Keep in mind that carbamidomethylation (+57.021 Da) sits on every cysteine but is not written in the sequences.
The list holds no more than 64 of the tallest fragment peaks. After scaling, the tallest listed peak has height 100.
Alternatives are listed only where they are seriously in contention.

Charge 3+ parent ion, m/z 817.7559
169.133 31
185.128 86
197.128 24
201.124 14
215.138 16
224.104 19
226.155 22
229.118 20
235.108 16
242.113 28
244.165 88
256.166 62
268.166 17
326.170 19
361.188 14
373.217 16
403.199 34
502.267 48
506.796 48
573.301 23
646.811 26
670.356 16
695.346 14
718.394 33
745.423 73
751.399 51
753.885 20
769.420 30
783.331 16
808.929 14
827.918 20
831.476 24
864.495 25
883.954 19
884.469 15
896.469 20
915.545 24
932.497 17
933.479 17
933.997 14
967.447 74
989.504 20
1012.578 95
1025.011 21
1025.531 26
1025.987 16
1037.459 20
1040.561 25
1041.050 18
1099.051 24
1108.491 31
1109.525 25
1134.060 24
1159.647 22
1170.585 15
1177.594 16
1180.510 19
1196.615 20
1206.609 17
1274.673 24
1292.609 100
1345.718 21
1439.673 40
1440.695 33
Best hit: IAAFADAAVDPIDFPVAPAYAVPK with a sodium ion in place of a proton (+21.982 Da); the site is not settled [highly likely]
From protein: Acetyl-CoA acetyltransferase, mitochondrial (Acat1, G3I0C8)
Organism: Cricetulus griseus
Identified fragments: 1292.609 is b13, 1012.578 is y10, 244.165 is y2, 185.128 is b2, 967.447 is b10, 745.423 is y7, 256.166 is b3, 502.267 is internal PAYAV, 506.796 is y10 2+, 1439.673 is b14, 403.199 is internal APAY, 169.133 is internal PV-CO, 197.128 is internal PV, 1134.060 is y22 2+, 1274.673 is y12, 915.545 is y9, 226.155 is y2-H2O, 1159.647 is y11, 1025.011 is y20 2+, 229.118 is internal ID, 896.469 is y17 2+, 989.504 is y19 2+, 326.170 is internal PID, 268.166 is internal PVA, 1177.594 is b12, 235.108 is internal AY, 373.217 is y7 2+, 201.124 is internal ID-CO, 361.188 is internal AAFA

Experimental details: Taxonomy: Cricetulus griseus. Experimental condition: strain: CHO-K1 (monoclonal antibody producing); material: cells; medium: SFM-II; treatment: 37 °C (no shift). Digestion was done with trypsin. Mass spectrometer: Orbitrap Eclipse. Fragmentation method: HCD.